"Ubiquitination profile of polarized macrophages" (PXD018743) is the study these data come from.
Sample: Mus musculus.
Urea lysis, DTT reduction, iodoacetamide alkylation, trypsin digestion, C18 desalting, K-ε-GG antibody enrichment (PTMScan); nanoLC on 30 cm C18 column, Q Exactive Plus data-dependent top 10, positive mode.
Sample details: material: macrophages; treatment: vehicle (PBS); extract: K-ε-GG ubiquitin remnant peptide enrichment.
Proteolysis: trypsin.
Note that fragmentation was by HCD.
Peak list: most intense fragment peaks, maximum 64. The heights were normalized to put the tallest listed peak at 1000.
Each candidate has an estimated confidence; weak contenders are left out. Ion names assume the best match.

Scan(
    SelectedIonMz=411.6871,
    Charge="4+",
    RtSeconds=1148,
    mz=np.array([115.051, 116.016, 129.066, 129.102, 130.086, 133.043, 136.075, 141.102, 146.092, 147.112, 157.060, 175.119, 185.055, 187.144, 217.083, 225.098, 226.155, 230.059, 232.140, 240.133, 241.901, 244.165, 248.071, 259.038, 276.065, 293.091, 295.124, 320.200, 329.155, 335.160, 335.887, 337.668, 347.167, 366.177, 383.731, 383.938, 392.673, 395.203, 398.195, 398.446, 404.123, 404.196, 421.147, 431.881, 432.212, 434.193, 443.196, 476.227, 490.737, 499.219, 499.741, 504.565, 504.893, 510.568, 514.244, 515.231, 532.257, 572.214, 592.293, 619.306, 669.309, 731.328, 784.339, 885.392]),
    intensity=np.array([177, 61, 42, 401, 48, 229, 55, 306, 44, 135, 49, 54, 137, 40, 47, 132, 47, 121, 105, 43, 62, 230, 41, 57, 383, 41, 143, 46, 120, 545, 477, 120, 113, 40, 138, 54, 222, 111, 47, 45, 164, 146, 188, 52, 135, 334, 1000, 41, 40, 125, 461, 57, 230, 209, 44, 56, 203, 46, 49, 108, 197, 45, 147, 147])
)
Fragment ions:
129.102  y1-H2O
130.086  y1-NH3
133.043  a1
147.112  y1
217.083  internal TD
226.155  y2-H2O
244.165  y2
248.071  a2
276.065  b2
335.160  y5(2+)
392.673  y6(2+)
404.123  b3
404.196  y3
434.193  y7-H2O(2+)
443.196  y7(2+)
490.737  y8-H2O(2+)
499.741  y8(2+)
514.244  y4-H2O
515.231  y4-NH3
532.257  y4
669.309  y5
784.339  y6
885.392  y7
Ranking: {"C(cam)DQK(gg)ITDHQC(cam)PK": "firm"}
Modified residues: carbamidomethylation on C1, a diglycine remnant of ubiquitin on K4 and carbamidomethylation on C10
Calculated mass: 1642.7192 Da
Explained intensity: 55%
Observed mass: 1642.719 Da
Residues the ladder does not order: C1-D2